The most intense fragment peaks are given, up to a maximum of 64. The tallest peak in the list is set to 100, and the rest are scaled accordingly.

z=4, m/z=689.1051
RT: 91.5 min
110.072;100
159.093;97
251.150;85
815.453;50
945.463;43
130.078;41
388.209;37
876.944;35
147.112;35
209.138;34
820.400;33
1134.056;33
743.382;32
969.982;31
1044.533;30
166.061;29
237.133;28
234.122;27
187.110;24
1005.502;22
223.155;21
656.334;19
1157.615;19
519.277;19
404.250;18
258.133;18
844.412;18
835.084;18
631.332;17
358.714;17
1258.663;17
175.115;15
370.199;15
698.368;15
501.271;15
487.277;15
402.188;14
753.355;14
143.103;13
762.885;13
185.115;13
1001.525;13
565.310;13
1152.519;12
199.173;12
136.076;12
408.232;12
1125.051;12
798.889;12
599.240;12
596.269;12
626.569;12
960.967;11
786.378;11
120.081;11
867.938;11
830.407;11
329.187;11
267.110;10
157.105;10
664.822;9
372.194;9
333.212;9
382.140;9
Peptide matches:
* LHHVSGLAWLDEHTLVTTSHDASVK	99%
Mods: none; Calculated mass: 2752.3933 Da; Intensity explained: 72%; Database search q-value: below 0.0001; Species: Gallus gallus; Observed mass: 2752.391 Da; Order taken from the database: L1-H2, S5-G6, S23-V24
Fragment assignments:
110.072  imm(H)
147.112  y1
159.093  imm(W)
209.138  internal HV-CO
223.155  a2
237.133  internal HV
251.150  b2
267.110  internal EH
333.212  y3
370.199  b3-H2O
372.194  y7++
388.209  b3
404.250  y4
408.232  b8++
487.277  b4
501.271  b9++
519.277  y5
626.569  y23++++
631.332  b6
656.334  y6
698.368  y13++
762.885  y14++
798.889  b14++
815.453  b8
820.400  y15++
835.084  y23+++
844.412  y8
867.938  y16-H2O++
876.944  y16++
945.463  y9
960.967  y17-H2O++
969.982  y17++
1001.525  b9
1005.502  y18++
1044.533  y10
1125.051  y21-H2O++
1134.056  y21++
1157.615  y11
1258.663  y12

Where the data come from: Taxon: Gallus gallus. The sample: strain: specific-pathogen-free White Leghorn; material: spleen; time: 4 days post-infection. Protease for the digest: trypsin. Measured on Q Exactive.